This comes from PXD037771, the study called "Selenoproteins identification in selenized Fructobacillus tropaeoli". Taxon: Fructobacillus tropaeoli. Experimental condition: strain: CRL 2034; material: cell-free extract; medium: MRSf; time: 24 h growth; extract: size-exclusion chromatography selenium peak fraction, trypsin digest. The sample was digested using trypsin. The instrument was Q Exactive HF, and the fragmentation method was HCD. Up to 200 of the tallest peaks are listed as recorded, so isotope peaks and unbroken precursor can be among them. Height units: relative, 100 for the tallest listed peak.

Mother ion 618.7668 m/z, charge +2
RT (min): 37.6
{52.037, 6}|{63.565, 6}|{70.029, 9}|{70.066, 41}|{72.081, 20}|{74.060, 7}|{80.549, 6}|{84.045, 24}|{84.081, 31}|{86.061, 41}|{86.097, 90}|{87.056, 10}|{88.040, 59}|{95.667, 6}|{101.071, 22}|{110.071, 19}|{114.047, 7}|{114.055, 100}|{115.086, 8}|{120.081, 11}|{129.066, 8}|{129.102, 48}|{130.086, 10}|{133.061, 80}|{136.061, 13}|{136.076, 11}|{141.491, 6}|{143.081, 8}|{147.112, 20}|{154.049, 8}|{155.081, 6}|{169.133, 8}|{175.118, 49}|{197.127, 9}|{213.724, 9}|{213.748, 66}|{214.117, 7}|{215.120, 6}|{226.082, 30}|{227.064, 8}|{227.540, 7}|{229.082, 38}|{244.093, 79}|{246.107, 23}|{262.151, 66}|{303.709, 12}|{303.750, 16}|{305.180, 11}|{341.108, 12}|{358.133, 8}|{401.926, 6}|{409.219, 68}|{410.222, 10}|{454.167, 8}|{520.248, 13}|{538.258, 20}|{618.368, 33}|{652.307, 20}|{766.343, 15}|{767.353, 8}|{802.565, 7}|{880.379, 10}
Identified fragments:
| m/z | ion |
|---|---|
| 175.118 | y(1) |
| 262.151 | y(2) |
| 409.219 | y(3) |
| 538.258 | y(4) |
| 652.307 | y(5) |
| 766.343 | y(6) |
| 880.379 | y(7) |
| 114.055 | b(1) |
| 229.082 | b(2) |
| 520.248 | y(4)-H2O |
| 86.061 | a(1) |
| 358.133 | internal DQN |
| 84.045 | immonium E-H2O |
| 87.056 | immonium N |
| 88.040 | immonium D |
| 101.071 | immonium Q |
| 120.081 | immonium F |
| 410.222 | y(3) M+1 |
| 767.353 | y(6) M+1 |
Top candidate: [+42.0106]-ADQNNNEFSR (0.99)
Modified residues: acetylation on the N-terminus | Formula: C49H73N17O21 | Bond coverage: 9 of 9 | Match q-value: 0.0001 | Protein: LytR-Cps2A-Psr (LCP) family (Peptidoglyca n teichoic acid transferase) (Cps2a) (FTRO_0041500, A0A3F3H9F5) | Position in protein: 2-11 | Protein's organism: Fructobacillus tropaeoli | Measured neutral mass: 1235.519 Da